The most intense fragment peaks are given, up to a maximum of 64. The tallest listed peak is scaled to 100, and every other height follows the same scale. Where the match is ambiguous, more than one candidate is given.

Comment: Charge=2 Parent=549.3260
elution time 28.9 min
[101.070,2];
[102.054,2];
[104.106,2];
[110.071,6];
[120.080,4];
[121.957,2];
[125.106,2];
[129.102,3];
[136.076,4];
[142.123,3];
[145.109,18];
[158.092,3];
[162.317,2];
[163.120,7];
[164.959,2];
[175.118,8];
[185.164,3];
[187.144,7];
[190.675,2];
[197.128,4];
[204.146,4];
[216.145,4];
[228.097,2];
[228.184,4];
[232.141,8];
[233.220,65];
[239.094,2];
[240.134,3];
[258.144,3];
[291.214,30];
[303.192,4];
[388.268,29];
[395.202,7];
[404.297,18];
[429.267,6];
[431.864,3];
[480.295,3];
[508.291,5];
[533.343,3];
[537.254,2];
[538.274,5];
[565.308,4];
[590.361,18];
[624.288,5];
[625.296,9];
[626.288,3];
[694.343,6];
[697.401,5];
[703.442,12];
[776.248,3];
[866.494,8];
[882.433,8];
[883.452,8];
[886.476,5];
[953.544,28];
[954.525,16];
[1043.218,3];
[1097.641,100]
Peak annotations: 291.214 y1 +K[+144.1021], 404.297 y2 +L, 533.343 y3 +E, 590.361 y4 +G, 703.442 y5 +L, 866.494 y6 +Y, 232.141 b1 +[+144.1021]-S, 395.202 b2 +Y, 508.291 b3 +L, 565.308 b4 +G, 694.343 b5 +E, 204.146 a1, 480.295 a3, 1097.641 prec, 102.054 imm E, 136.076 imm Y, 145.109 intact tag
Peptide call: [+144.1021]-SYLGELK[+144.1021] (0.99)
Modified residues: an iTRAQ 4-plex tag on the N-terminus and an iTRAQ 4-plex tag on K7; Calculated monoisotopic mass: 1096.6372 Da; Precursor error: +0.2 ppm; Share of listed intensity explained: 47%; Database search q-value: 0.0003; Precursor neutral mass: 1096.637 Da; Order taken from the database: none

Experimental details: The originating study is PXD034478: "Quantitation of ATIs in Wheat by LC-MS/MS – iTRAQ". Species in the dataset: Triticum aestivum and Triticum turgidum subsp. durum. The sample: material: wholemeal flour (grain); extract: total extractable protein (50% 1-propanol, Tris-HCl, DTT), tryptic peptides; itraq mix: control cultivar (114, 116) and ATI-silenced line (115, 117). Enzyme used for proteolysis: trypsin. MS instrument: Q Exactive HF.